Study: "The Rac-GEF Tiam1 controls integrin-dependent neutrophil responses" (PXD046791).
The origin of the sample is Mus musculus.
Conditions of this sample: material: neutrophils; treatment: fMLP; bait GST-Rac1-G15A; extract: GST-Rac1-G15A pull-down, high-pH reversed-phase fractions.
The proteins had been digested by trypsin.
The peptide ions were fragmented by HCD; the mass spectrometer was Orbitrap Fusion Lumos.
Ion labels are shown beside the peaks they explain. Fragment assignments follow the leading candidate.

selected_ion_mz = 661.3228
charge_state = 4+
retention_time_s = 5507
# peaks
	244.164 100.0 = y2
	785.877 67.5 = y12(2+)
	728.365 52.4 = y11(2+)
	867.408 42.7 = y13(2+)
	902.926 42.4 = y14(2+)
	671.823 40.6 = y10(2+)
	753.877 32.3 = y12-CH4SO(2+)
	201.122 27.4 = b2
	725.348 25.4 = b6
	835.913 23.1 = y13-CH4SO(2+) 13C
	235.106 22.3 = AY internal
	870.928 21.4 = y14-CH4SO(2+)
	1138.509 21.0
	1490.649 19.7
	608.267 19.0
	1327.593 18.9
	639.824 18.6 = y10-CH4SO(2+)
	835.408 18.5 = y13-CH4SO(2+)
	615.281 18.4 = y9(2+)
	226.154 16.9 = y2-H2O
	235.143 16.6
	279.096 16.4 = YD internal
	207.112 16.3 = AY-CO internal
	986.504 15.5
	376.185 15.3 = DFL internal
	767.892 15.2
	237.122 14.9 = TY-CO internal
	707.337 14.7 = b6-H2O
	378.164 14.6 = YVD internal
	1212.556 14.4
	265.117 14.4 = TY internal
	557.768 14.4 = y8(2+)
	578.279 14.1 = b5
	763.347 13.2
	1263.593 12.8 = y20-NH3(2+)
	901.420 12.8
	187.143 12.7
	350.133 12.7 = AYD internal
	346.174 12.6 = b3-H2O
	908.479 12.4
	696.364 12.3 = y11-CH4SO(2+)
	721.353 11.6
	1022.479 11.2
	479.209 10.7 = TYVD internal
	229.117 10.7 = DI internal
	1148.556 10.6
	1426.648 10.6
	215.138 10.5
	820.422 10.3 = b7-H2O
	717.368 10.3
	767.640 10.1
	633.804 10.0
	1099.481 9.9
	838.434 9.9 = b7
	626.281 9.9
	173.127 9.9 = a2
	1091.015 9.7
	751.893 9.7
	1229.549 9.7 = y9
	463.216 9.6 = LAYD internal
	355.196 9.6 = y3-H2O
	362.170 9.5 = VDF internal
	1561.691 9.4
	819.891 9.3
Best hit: VTYVDFLAYDILDQYRM[Oxidation]FEPK
Assignment confidence: 0.99
Modifications: oxidation on M17 | Calculated mass: 2641.2774 Da | Measured neutral mass: 2641.262 Da | Residues the ladder does not order: V1-T2, Y3-D5, Q14-E19, P20-K21